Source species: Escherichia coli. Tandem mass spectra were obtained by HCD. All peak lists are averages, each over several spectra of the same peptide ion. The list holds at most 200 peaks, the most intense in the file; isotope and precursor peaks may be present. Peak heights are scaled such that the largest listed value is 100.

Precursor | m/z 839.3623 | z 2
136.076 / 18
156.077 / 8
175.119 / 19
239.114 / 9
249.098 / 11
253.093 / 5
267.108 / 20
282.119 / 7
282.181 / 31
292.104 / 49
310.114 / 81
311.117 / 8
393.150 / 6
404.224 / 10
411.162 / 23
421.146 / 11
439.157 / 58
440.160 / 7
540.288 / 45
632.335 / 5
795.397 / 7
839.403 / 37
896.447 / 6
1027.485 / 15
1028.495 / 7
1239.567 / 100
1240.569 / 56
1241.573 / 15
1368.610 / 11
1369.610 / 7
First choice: GDHEPDMTYVESAAR [0.99]
PTMs: none | Elemental formula: C69H104N20O27S | Explained intensity: 82% | Bonds covered: 8 of 14 | Protein: UDP-N-acetyl-D-mannosamine dehydrogenase (wecC, P27829) | Protein positions: 89-103 | Taxon: Escherichia coli | Stretches of unproven order: G1-H3, P5-D6, V10-E11, S12-A14
Fragment annotation:
- 1239.567: y11
- 310.114: b3
- 439.157: b4
- 1240.569: y11 iso1
- 292.104: b3-H2O
- 411.162: a4
- 267.108: HE internal
- 175.119: y1
- 136.076: imm(Y)
- 1241.573: y11 iso2
- 1027.485: y9
- 421.146: b4-H2O
- 1368.610: y12
- 249.098: HE-H2O internal
- 404.224: y4
- 239.114: HE-CO internal
- 311.117: b3 iso1
- 1028.495: y9 iso1
- 795.397: y7
- 282.119: a3
- 440.160: b4 iso1
- 1369.610: y12 iso1
- 896.447: y8
- 253.093: DH internal
- 632.335: y6